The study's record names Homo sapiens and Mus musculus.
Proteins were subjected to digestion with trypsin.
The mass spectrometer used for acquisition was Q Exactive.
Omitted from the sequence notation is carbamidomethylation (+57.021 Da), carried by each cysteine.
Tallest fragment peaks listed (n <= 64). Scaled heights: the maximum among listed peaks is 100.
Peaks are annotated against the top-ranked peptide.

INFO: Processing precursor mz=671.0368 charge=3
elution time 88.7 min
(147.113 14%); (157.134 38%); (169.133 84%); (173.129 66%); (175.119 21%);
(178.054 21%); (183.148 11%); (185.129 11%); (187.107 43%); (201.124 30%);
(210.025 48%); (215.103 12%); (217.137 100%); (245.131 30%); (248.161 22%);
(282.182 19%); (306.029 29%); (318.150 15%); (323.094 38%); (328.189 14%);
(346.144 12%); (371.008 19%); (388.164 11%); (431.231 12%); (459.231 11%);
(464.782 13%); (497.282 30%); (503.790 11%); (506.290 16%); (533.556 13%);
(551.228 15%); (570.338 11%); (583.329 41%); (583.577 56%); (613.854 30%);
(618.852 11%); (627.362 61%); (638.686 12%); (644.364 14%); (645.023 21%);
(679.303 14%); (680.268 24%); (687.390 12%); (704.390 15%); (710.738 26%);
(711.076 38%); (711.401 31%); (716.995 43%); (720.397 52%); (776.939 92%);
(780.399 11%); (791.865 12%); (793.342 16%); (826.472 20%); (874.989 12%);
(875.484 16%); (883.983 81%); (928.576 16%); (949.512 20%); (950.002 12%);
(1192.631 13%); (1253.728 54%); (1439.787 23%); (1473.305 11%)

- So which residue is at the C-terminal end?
  It is lysine (K).

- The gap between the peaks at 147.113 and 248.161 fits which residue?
  The gap comes to 101.048. The residue that fits is threonine (T), residue mass 101.048.

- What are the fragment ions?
  147.113  y_1 +K
248.161  y_2 +T
928.576  y_8
464.782  y_8^2
1253.728  y_11 +PID
627.362  y_11^2
1439.787  y_13 +GE
720.397  y_13^2
776.939  y_14^2 +I
826.472  y_15^2 +V
883.983  y_16^2 +N(deam)
949.512  y_17^2 +M
245.131  b_2 +IM
459.231  b_4 +N(deam)V
618.852  y_11-NH3^2
711.401  y_13-H2O^2
874.989  y_16-H2O^2
875.484  y_16-NH3^2
217.137  a_2
431.231  a_4
328.189  internal N(deam)VI
346.144  internal MN(deam)V

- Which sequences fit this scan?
  IMN(deam)VIGEPIDERGPIKTK (0.99)

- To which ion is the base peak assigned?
  Identity of m/z 217.137: a_2 - the first 2 residues (IM), charge 1+, minus CO.

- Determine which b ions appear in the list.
  b2 and b4.

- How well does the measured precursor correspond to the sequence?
  The deviation from the calculated m/z of 671.0346 is +3.3 ppm.